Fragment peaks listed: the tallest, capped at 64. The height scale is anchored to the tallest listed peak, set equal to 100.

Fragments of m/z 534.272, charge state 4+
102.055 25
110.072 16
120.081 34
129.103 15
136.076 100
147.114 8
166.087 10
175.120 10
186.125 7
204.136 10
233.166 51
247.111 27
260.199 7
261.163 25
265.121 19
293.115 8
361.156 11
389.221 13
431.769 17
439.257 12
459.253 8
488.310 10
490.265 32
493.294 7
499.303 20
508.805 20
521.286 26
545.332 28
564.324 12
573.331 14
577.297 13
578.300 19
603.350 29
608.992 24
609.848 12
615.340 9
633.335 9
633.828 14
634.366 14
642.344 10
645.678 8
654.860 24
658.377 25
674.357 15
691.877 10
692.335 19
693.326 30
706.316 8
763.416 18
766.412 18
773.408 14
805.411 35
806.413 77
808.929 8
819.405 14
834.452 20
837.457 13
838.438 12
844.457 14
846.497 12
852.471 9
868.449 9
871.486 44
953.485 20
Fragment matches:
- y1 +R, 175.120
- y3 +FH, 459.253
- y7, 871.486
- y10++ +QFH, 642.344
- y11++ +V, 691.877
- y12++ +Y, 773.408
- b2 +VM[Oxidation], 247.111
- b3 +N, 361.156
- y10-H2O++, 633.335
- y10-NH3++, 633.828
- imm. E, 102.055
- imm. H, 110.072
- imm. F, 120.081
- imm. Y, 136.076
ID: VM[Oxidation]NVEYVQFHPTTLFHR 99%
Modified residues: oxidation on M2
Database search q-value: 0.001
Source protein: L-aspartate oxidase (nadB, A0A4P6HL14)
Position in protein: 239-255
Order not fixed by the main ion series: V1-M2, V4-E5, Q8-H10, P11-L14, F15-H16
Likely co-fragmented peptide: HVGAVGLEAYLTGQGK (3+), giving y1 147.114, y2 204.136, y5 490.265, b6 521.286, y6 603.350, b8 763.416, y7 766.412, b9 834.452, y8 837.457

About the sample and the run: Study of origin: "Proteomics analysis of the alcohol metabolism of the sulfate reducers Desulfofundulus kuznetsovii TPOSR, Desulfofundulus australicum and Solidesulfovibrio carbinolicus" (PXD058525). Mid-exponential cells pelleted, sonicated, reduced (DTT), urea-denatured, acrylamide-alkylated, protein aggregation capture on magnetic beads, on-bead trypsin digestion, C8 cleanup; label-free nLC-MS/MS on Orbitrap Exploris 480. Recorded for this sample: material: cells; genotype: wild type; treatment: electron donor: methanol; dose: 20 mM; medium: sulfate basal medium with cobalt and vitamin B12; time: mid-exponential phase. The proteins were cleaved with trypsin. Data were collected with HCD fragmentation on Orbitrap Exploris 480.